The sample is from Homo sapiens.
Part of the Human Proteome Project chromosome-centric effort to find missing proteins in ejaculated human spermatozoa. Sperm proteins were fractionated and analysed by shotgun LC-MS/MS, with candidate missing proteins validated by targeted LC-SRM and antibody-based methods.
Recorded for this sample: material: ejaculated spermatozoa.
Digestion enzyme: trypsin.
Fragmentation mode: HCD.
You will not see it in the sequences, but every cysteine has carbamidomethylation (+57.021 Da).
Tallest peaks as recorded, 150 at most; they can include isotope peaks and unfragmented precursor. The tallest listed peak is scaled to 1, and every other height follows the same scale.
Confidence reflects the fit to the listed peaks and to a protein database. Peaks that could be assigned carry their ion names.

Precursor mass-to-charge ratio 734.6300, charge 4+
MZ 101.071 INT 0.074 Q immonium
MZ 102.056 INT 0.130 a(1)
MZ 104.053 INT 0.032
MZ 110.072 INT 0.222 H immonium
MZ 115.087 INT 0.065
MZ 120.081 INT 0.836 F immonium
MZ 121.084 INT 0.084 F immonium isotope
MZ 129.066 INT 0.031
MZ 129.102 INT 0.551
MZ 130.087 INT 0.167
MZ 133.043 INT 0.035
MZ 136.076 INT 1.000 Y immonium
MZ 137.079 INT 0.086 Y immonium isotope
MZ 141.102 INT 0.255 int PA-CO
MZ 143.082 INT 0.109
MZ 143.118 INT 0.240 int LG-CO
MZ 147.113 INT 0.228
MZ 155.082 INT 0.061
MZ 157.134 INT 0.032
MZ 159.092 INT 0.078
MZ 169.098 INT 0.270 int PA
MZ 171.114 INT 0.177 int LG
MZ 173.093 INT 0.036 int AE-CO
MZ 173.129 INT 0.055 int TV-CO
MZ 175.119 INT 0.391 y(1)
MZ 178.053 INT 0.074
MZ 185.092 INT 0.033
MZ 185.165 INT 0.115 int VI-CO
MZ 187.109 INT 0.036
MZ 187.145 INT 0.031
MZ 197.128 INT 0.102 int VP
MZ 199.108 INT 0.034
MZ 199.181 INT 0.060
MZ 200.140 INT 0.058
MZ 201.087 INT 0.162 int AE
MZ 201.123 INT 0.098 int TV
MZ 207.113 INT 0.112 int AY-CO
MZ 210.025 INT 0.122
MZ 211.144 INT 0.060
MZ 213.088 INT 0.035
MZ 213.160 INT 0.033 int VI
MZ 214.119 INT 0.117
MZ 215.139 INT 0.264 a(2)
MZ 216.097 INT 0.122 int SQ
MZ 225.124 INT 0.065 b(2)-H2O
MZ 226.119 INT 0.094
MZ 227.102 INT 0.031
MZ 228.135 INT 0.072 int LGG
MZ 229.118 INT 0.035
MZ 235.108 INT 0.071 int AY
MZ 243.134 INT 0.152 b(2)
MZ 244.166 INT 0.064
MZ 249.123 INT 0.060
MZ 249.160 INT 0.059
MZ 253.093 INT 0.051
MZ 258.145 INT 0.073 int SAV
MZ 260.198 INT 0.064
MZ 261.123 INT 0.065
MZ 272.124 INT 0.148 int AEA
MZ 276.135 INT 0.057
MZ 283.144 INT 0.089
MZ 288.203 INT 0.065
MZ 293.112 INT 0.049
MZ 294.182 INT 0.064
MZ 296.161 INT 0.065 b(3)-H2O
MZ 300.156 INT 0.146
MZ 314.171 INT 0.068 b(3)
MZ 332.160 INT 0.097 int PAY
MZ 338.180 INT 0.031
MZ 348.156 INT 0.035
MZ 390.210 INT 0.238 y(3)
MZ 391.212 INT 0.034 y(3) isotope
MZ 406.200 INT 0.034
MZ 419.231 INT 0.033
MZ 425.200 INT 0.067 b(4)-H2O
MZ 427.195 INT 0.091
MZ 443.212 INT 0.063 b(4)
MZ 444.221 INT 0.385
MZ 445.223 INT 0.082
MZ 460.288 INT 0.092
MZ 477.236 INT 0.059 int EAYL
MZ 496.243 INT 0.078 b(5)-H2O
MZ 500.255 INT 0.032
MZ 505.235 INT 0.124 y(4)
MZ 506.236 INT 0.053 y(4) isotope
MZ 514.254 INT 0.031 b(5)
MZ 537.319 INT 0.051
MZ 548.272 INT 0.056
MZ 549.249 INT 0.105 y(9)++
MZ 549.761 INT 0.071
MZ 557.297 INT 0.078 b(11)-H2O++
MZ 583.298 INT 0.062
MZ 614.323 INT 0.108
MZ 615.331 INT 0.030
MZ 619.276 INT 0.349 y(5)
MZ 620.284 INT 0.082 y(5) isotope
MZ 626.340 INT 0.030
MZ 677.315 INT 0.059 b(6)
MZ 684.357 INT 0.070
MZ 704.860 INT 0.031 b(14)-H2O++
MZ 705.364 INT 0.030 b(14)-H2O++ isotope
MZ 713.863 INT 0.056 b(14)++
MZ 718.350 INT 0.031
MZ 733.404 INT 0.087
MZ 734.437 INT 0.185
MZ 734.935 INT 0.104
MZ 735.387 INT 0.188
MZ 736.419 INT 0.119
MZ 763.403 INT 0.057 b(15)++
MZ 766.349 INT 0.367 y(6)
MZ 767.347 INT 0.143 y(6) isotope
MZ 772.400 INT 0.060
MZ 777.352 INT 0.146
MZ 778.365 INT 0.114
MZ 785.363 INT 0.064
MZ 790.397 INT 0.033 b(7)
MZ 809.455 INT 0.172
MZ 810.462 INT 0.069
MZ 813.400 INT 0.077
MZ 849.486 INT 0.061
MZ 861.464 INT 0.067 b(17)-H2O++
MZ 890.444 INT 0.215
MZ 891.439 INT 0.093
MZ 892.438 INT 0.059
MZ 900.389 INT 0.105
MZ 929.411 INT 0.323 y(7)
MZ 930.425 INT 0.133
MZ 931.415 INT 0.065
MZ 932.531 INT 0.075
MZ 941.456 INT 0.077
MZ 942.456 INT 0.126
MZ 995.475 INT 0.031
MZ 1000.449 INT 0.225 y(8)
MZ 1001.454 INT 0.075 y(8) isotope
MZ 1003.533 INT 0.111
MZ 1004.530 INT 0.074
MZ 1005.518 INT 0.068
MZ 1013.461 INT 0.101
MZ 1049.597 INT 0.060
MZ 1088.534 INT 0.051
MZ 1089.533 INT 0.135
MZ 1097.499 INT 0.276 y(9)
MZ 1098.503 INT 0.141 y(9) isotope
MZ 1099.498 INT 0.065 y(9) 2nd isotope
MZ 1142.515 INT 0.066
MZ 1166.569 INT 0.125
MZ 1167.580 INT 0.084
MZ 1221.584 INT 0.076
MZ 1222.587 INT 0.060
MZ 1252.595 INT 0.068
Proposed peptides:
1) EIAEAYLGGKVHSAVITVPAYFNDSQR (prob. 99%)
Modifications: none; Formula: C132H203N35O41; Theoretical neutral mass: 2934.4876 Da; Bonds covered: 16 of 26; From protein: Heat shock-related 70 kDa protein 2 (HSPA2, P54652)